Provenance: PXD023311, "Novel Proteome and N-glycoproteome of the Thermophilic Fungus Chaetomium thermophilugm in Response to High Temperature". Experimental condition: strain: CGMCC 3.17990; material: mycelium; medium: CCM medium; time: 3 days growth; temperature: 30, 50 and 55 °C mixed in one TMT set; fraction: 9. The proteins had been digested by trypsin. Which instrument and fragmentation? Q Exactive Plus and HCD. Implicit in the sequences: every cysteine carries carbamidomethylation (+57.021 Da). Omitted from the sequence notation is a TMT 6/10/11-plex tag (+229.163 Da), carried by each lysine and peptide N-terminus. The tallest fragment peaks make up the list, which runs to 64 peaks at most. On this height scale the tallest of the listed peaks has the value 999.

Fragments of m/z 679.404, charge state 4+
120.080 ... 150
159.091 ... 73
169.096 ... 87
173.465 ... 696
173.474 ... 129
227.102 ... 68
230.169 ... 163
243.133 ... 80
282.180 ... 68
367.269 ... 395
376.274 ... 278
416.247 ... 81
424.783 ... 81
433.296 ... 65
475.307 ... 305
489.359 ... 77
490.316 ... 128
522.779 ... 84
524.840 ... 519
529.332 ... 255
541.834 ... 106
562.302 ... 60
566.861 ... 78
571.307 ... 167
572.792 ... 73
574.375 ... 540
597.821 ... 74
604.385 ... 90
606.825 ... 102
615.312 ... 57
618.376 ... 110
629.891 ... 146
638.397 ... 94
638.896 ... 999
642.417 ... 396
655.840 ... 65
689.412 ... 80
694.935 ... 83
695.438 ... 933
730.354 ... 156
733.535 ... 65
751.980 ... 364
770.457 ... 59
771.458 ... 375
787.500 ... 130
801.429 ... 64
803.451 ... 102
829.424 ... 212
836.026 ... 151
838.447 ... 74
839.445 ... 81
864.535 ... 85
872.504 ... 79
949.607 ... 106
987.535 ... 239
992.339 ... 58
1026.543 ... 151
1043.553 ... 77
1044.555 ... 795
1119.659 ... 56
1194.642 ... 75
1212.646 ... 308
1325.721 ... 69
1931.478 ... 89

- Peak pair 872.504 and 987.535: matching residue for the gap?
  Delta = 115.031; match: aspartate (D) (residue mass 115.027).

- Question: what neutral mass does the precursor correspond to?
  2713.587 Da, from (m/z − 1.00728) × 4.

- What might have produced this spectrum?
  * WLIETDGPALLEVVTDKK, probability 99%

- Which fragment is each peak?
    159.091 immonium W
  169.096 internal-PA
  230.169 cleaved tag
  243.133 internal-IE
  282.180 internal-PAL
  367.269 y2++
  376.274 y1
  416.247 b1
  424.783 y3++
  475.307 y4++
  524.840 y5++
  529.332 b2
  574.375 y6++
  629.891 y7-H2O++
  638.896 y7++
  642.417 b3
  695.438 y8++
  733.535 y2
  751.980 y9++
  771.458 b4
  787.500 y10++
  836.026 y11++
  864.535 y12++
  872.504 b5
  949.607 y4
  987.535 b6
  1026.543 b7-H2O
  1044.555 b7
  1194.642 b9-H2O
  1212.646 b9
  1325.721 b10